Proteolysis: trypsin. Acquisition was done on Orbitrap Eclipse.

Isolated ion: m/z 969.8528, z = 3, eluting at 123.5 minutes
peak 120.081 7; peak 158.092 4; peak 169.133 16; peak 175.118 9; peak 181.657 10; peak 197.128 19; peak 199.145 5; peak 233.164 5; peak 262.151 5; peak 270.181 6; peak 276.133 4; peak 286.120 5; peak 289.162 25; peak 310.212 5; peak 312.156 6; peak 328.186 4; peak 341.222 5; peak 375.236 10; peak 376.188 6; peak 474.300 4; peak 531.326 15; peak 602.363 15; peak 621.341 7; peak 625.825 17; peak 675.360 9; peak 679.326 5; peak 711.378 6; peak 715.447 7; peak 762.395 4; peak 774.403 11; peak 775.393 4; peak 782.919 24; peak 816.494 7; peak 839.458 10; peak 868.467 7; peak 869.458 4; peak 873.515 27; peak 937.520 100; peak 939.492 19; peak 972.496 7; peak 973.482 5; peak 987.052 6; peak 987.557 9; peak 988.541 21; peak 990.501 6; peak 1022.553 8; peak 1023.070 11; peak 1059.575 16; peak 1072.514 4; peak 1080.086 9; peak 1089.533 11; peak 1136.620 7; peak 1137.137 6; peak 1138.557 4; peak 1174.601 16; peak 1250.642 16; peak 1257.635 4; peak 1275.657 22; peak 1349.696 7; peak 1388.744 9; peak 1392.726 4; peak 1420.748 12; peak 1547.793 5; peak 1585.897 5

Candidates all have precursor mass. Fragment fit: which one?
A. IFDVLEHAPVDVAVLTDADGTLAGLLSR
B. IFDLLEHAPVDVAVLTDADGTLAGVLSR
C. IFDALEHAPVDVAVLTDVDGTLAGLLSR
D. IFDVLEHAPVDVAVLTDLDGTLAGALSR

B

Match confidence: 99%
Ion assignments:
* 120.081 = imm(F)
* 158.092 = y1-NH3
* 169.133 = internal PV-CO
* 175.118 = y1
* 197.128 = internal PV
* 233.164 = a2
* 262.151 = y2
* 270.181 = internal VAV
* 312.156 = internal PVD
* 375.236 = y3
* 376.188 = b3
* 474.300 = y4
* 531.326 = y5
* 602.363 = b5
* 625.825 = b11²⁺
* 675.360 = b12²⁺
* 715.447 = y7
* 816.494 = y8
* 868.467 = b7
* 873.515 = y9
* 939.492 = b8
* 988.541 = y10
* 1059.575 = y11
* 1080.086 = y22-H2O²⁺
* 1174.601 = y12
* 1250.642 = b11
* 1257.635 = y13-H2O
* 1275.657 = y13
* 1349.696 = b12
* 1388.744 = y14
* 1420.748 = b13